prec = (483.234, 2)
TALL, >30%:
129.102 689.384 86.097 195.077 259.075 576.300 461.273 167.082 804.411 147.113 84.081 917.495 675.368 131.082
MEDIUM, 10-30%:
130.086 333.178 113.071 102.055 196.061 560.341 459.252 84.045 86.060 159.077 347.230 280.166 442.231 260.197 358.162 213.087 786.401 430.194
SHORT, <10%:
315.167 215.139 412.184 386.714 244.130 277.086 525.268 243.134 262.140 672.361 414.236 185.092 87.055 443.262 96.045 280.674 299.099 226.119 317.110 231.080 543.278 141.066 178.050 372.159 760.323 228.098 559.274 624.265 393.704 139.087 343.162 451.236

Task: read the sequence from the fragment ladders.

Converting the precursor at m/z 483.234 (2+) to neutral mass gives 964.453 Da.

y series | from C-terminus | start H2O + H+ (19.018):
y1 147.113: +128.095 = K
y2 260.197: +113.084 = L/I
y3 347.230: +87.033 = S
y4 461.273: +114.043 = N
y5 576.300: +115.027 = D
y6 689.384: +113.084 = L/I
How far from the last y ion to MH+? 276.08 = a gap consistent with E + M(+15.99)

Reading, N- to C-terminus: {276.08}LDNSLK (unresolved stretches are given as masses). Leu and Ile weigh the same, so both are written L.

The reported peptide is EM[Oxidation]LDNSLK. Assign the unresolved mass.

276.08 = EM[Oxidation] (calculated 276.078)
The peptide's calculated mass is 964.454 Da.

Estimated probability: 99%
Fragment matches:
- immonium E-H2O, 84.045
- immonium K-NH3, 84.081
- immonium L/I, 86.097
- immonium N, 87.055
- a1, 102.055
- y1-H2O, 129.102
- y1-NH3, 130.086
- y1, 147.113
- b2-CH4SO, 213.087
- b2-H2O, 259.075
- y2, 260.197
- b2, 277.086
- int. DNS-H2O, 299.099
- int. NSL, 315.167
- int. DNS, 317.110
- int. LDN, 343.162
- y3, 347.230
- b3-H2O, 372.159
- int. LDNS, 430.194
- y4-H2O, 443.262
- parent-CH4SO(2+), 451.236
- y4, 461.273
- y5-NH3, 559.274
- y5, 576.300
- y6-NH3, 672.361
- y6, 689.384